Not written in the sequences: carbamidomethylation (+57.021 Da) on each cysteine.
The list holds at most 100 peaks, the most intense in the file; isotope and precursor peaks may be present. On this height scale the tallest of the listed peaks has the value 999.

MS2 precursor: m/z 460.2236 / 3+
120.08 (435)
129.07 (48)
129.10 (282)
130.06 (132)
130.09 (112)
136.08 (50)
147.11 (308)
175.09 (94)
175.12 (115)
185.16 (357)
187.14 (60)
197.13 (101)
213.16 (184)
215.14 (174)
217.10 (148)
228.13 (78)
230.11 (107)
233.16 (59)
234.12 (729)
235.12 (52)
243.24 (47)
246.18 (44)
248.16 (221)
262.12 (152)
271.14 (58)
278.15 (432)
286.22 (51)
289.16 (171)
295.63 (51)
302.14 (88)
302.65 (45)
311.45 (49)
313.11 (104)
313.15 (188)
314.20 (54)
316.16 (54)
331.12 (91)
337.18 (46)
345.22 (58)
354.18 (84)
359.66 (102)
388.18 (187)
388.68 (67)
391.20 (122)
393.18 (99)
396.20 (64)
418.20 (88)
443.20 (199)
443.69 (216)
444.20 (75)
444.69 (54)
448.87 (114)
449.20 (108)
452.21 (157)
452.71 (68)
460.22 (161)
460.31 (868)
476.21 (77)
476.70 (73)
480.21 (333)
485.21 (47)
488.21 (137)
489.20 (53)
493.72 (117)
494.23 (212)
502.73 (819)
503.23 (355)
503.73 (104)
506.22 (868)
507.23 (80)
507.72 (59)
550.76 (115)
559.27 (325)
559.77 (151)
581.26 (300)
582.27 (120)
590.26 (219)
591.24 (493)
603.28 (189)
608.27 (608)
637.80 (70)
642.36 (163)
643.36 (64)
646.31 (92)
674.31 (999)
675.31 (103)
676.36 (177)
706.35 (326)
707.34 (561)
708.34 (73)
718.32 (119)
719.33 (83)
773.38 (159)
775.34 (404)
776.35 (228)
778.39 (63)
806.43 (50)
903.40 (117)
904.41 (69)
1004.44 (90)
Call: NFITQGHYENR
How sure: 99%
Calculated monoisotopic mass: 1377.6426 Da
Precursor mass error: +4.6 ppm
Matched intensity: 35%
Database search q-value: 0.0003
Protein match: V-type proton ATPase subunit B 1 (vha-12, Q19626)
Position in protein: 441-451
Species: Caenorhabditis elegans
Precursor neutral mass: 1377.649 Da
Order taken from the database: N1-F2
Matched peaks:
ion	m/z
y1	175.12
y2	289.16
y3	418.20
y4	581.26
y5	718.32
y5++	359.66
y6	775.34
y6++	388.18
y7	903.40
y7++	452.21
y8	1004.44
y8++	502.73
y9++	559.27
b2	262.12
y7-H2O++	443.20
y7-NH3++	443.69
y8-H2O++	493.72
y9-NH3++	550.76
a2	234.12
precursor+++	460.22
F immonium	120.08
Y immonium	136.08
a2 M+1	235.12
y6++ M+1	388.68
y7-NH3++ M+1	444.20
y7++ M+1	452.71
y8++ M+1	503.23
y8++ M+2	503.73
y9++ M+1	559.77
y4 M+1	582.27
y6 M+1	776.35

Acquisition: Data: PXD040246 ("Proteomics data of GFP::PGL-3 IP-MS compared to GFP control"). Species of origin: Caenorhabditis elegans. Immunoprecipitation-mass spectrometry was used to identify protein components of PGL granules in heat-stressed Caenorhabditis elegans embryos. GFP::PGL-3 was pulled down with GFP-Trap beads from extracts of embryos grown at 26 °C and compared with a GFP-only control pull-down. The sample was digested using trypsin. Precursors were fragmented using HCD; instrument: Orbitrap Exploris 480.